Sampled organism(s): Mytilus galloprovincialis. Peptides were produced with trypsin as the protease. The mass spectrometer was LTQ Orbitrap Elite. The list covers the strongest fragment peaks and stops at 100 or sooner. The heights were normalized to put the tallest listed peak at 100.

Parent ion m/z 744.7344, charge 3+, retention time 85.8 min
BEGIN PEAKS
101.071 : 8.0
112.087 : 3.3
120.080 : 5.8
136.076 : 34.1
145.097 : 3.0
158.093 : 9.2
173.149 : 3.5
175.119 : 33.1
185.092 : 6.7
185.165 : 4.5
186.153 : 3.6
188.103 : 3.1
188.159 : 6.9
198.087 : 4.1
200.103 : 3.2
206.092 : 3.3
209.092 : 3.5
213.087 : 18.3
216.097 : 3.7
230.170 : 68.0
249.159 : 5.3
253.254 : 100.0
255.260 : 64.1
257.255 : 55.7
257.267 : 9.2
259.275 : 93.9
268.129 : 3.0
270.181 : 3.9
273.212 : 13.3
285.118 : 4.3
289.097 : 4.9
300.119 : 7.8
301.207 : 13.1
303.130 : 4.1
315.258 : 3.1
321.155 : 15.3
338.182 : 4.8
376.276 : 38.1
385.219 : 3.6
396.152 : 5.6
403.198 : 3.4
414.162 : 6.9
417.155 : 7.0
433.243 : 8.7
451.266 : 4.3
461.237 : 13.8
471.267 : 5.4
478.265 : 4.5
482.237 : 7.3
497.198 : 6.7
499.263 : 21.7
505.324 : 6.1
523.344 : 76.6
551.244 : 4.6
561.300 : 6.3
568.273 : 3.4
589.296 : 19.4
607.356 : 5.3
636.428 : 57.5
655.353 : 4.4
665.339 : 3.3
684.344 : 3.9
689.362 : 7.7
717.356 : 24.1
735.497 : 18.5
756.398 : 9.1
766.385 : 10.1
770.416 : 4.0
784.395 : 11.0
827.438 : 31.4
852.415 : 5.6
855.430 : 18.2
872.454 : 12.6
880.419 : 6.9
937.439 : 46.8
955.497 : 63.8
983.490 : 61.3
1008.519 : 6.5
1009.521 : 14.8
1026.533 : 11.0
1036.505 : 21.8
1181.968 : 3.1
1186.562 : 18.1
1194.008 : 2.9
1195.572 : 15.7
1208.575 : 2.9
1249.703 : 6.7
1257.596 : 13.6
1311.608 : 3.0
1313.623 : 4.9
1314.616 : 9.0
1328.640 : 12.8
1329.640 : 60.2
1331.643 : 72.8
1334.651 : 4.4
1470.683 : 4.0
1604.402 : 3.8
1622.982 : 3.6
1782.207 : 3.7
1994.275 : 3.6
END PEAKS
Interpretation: IRDNPSTAQPDSNTVIFK(+229.16)
P(correct): 99%
Alternative assignments: n/a
Precursor mass error: +2.9 ppm
Matched intensity: 36%
Bonds covered: 10 of 17
From protein: Uncharacterized protein (MGAL_10B016072, A0A8B6FQ26)
Location: 96-113
Taxon: Mytilus galloprovincialis
Precursor neutral mass: 2231.181 Da
Order not fixed by the main ion series: I1-D3, P5-T7, P10-D11, S12-T14
Matched peaks: 101.071: Imm-Q, 112.087: Imm-R-NH3, 120.080: Imm-F, 230.170: cleaved tag, 285.118: int. SNT-H2O, 300.119: int. PDS, 303.130: int. SNT, 376.276: y1, 385.219: b3, 414.162: int. DNPS, 471.267: a4, 482.237: b4-NH3, 499.263: b4, 523.344: y2, 636.428: y3, 665.339: b6-H2O, 735.497: y4, 756.398: a7, 766.385: b7-H2O, 784.395: b7, 827.438: a8, 855.430: b8, 955.497: a9, 983.490: b9, 1195.572: b11, 1249.703: y9